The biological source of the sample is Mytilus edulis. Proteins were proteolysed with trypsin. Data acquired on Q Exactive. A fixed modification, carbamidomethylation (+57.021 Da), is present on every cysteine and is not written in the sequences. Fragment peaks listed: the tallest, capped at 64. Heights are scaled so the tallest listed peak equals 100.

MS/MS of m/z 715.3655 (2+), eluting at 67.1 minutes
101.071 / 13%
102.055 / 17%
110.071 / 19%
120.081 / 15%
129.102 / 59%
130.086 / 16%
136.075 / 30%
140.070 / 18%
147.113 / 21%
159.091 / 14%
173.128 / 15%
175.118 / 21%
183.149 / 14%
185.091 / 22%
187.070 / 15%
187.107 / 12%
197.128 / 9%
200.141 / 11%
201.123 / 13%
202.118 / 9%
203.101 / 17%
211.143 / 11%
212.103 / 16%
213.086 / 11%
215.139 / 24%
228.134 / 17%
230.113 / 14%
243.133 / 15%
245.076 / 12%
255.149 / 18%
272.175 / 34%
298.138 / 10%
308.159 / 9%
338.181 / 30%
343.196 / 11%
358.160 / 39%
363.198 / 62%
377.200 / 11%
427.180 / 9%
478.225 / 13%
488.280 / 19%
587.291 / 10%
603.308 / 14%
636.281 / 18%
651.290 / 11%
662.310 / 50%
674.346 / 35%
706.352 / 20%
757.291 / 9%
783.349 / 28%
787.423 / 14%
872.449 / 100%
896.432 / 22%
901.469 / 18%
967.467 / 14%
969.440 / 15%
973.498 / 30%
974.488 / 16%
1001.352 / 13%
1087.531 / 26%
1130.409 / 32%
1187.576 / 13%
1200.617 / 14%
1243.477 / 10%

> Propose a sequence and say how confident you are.
  QTLGENIADNGGLK - 99%

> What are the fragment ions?
a1 at 101.071, imm E at 102.055, y1-18 at 129.102, y1-17 at 130.086, y1 at 147.113, a2 at 202.118, b2-18 at 212.103, b2-17 at 213.086, internal GGL at 228.134, b2 at 230.113, b3 at 343.196, y5 at 488.280, y6 at 603.308, y7 at 674.346, prec-18^2 at 706.352, y8 at 787.423, y9 at 901.469, y11 at 1087.531, y12 at 1200.617

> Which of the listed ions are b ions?
b2 and b3.

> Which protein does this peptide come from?
endothelin-converting enzyme 1 (MEDL_24137, A0A8S3RYZ5), residues 491 to 504.

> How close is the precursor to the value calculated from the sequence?
Calculation gives m/z 715.3677, hence an error of -3.1 ppm.

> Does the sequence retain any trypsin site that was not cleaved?
Count: 0.